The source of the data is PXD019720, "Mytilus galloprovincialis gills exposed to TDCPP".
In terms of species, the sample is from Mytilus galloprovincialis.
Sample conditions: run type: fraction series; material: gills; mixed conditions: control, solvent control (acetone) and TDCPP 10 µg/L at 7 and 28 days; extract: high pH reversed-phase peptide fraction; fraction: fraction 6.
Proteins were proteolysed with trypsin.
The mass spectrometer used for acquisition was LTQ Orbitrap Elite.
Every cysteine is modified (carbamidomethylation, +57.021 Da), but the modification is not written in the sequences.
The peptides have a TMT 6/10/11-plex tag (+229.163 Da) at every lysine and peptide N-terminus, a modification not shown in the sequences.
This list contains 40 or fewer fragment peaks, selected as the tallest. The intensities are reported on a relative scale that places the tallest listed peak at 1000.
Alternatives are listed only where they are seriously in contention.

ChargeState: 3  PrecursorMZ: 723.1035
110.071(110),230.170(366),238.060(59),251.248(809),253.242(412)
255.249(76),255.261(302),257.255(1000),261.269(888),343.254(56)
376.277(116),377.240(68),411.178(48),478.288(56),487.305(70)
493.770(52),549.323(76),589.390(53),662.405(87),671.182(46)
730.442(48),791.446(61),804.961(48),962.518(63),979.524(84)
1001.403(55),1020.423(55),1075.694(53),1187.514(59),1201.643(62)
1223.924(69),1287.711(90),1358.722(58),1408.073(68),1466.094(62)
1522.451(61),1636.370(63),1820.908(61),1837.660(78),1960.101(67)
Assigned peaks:
230.170,tag ion
376.277,y1
377.240,b1
478.288,b2
549.323,b3
662.405,b4
791.446,b5
979.524,b7
1075.694,y5
Sequence: FTALETSINEVKK [0.90]
Precursor error: +0.8 ppm
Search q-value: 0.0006
Taxon: Mytilus galloprovincialis
Neutral mass: 2166.289 Da
Residues the ladder does not order: T6-S7, N9-K12